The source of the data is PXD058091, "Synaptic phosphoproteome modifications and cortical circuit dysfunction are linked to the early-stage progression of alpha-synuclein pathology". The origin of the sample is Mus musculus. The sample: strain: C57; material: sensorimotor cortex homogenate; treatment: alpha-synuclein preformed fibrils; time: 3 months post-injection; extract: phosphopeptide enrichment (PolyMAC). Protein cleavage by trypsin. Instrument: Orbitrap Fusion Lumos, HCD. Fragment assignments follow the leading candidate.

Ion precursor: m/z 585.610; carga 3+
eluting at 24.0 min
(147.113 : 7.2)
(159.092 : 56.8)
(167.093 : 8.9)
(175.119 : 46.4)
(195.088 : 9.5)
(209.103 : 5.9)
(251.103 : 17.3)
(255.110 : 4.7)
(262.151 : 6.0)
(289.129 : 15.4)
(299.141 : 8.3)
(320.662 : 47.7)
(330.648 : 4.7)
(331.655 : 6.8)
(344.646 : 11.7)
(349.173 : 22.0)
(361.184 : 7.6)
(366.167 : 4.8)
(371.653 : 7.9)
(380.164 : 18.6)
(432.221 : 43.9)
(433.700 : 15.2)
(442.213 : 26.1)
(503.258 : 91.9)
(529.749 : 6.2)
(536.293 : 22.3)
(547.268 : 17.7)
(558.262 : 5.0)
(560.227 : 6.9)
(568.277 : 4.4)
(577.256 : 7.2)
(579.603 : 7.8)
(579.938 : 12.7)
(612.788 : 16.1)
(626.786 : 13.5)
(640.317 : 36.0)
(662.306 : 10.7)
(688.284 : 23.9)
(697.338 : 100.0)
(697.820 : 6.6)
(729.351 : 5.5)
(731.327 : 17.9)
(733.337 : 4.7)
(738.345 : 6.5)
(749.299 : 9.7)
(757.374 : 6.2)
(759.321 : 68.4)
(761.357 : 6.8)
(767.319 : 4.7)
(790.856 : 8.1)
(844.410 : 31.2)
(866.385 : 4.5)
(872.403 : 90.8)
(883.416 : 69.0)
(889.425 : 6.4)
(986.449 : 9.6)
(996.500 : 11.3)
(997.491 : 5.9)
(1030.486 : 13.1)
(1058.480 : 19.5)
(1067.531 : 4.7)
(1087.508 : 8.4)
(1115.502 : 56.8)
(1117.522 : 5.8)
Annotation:
y7 697.338
y5 503.258
b7 872.403
y8 883.416
b6 759.321
Imm-W 159.092
b9 1115.502
y6++ 320.662
y1 175.119
y4 432.221
y6 640.317
a7 844.410
y8++ 442.213
b5 688.284
y7++ 349.173
b8 1058.480
b6++ 380.164
a6 731.327
y14+++ 547.268
y8-NH3++ 433.700
b10++ 626.786
a8 1030.486
precursor-NH3+++ 579.938
b5++ 344.646
y9 996.500
b11++ 662.306
internal GH 195.088
internal GH-CO 167.093
a9 1087.508
b14++ 790.856
b6-NH3++ 371.653
precursor-H2O+++ 579.603
y3 361.184
b4 560.227
b12++ 697.820
b8++ 529.749
internal HA 209.103
b9++ 558.262
b2-NH3 255.110
b13++ 733.337
y10 1067.531
y8-NH3 866.385
Sequences that fit:
1) DRQC[+57.0215]QALWGHAAADR, 0.99
PTMs: carbamidomethylation on C4
Molecular formula: C72H111N27O23S
Theoretical neutral mass: 1753.8067 Da
Bonds covered: 12 of 14
From protein: Disintegrin and metalloproteinase domain-containing protein 11 (Adam11, Q9R1V4)
Organism: Mus musculus